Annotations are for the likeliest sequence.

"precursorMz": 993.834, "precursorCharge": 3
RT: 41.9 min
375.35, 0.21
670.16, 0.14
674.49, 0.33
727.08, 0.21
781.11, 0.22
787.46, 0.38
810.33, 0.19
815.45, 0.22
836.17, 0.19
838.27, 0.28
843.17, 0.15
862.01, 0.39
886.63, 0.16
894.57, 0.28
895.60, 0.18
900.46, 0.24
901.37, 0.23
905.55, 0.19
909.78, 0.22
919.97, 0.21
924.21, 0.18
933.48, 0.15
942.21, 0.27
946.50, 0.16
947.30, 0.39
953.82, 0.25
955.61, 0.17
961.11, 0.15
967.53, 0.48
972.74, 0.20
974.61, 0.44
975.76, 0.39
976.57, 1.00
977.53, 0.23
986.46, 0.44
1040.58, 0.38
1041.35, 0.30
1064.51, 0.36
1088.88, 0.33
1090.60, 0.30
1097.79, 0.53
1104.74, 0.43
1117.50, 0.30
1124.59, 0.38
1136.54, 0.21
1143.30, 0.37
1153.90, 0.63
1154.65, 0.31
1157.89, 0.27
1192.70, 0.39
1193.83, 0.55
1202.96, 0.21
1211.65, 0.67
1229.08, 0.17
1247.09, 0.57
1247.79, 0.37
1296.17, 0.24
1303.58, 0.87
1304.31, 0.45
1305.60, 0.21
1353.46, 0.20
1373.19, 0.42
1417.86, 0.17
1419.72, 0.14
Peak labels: 1303.58 b23^2+; 1153.90 b20^2+; 1247.09 b22^2+; 986.46 b9; 1192.70 y10; 787.46 y7; 1040.58 b18^2+; 674.49 y6; 894.57 b16^2+ or y23^3+; 838.27 b15^2+; 900.46 y8; 1305.60 y11; 375.35 y3; 924.21 y16-H2O^2+
Sequence: ANIFAERPSEDEISDIYELIDAIVEK
Probability: 0.90
Elemental formula: C132H207N31O47 | Monoisotopic mass: 2978.4761 Da | Bond coverage: 8 of 25 | Neutral mass: 2978.480 Da | Order taken from the database: A1-S9, E10-D15, Y17-E18, D21-A22, V24-K26

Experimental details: organism=Eubacterium limosum. Recorded for this sample: strain: ATCC 8486; genome: CP019962.1; material: cells; treatment: gamma-butyrobetaine as growth substrate; dose: 50 mM; medium: defined anaerobic low salt medium. The digest was prepared with trypsin. Acquisition was done on Orbitrap Fusion. The fragment scans are low resolution (about ±0.5 m/z).